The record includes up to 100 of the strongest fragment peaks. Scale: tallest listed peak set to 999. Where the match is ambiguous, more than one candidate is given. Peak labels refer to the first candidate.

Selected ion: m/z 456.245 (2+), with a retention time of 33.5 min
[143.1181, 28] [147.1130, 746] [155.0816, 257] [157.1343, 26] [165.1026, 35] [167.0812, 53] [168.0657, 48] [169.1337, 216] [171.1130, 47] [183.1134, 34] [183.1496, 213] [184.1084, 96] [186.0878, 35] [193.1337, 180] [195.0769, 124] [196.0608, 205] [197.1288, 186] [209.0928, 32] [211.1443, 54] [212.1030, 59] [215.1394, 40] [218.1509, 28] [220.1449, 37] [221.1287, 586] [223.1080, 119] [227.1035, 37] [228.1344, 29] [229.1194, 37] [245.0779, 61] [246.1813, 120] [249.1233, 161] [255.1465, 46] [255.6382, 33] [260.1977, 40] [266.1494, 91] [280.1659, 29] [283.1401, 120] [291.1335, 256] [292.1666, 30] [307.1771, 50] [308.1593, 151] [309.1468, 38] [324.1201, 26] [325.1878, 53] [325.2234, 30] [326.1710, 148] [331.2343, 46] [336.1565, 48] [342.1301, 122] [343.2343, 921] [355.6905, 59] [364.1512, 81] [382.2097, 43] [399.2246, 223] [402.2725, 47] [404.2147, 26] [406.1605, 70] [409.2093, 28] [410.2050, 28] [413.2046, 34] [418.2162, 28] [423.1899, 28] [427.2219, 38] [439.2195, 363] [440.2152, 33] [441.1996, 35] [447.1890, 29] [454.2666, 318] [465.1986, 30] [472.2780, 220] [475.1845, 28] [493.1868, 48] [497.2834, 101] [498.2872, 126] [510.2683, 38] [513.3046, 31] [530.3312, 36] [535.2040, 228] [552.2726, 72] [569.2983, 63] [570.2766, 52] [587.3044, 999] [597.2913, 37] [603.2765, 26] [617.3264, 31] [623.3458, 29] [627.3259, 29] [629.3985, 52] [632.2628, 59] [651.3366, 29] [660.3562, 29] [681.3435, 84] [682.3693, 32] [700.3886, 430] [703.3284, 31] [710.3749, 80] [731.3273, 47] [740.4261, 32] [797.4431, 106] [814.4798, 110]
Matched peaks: 147.1130: y1 | 246.1813: y2 | 343.2343: y3 | 472.2780: y4 | 587.3044: y5 | 700.3886: y6 | 797.4431: y7 | 399.2246: y7^2 | 212.1030: b2 | 325.1878: b3 | 440.2152: b4 | 325.2234: y3-18 | 454.2666: y4-18 | 569.2983: y5-18 | 570.2766: y5-17 | 195.0769: b2-17 | 307.1771: b3-18 | 308.1593: b3-17 | 423.1899: b4-17 | 184.1084: a2 | 169.1337: int(PV-28) | 183.1496: int(PL-28) | 197.1288: int(PV) | 209.0928: int(EP-18) | 211.1443: int(PL) | 227.1035: int(EP) | 229.1194: int(LD) | 245.0779: int(DE) | 324.1201: int(DEP-18) | 326.1710: int(PLD) | 342.1301: int(DEP) | 441.1996: int(DEPV) | 651.3366: int(PLDEPV)
Ranked matches:
1. NPLDEPVK [confident]
PTMs: none
Cleavages seen: 7 of 7
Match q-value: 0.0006
Species: Equus caballus
Neutral mass: 910.475 Da

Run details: Sample source (organism): Equus caballus. The protease used was trypsin. Dissociation method: HCD.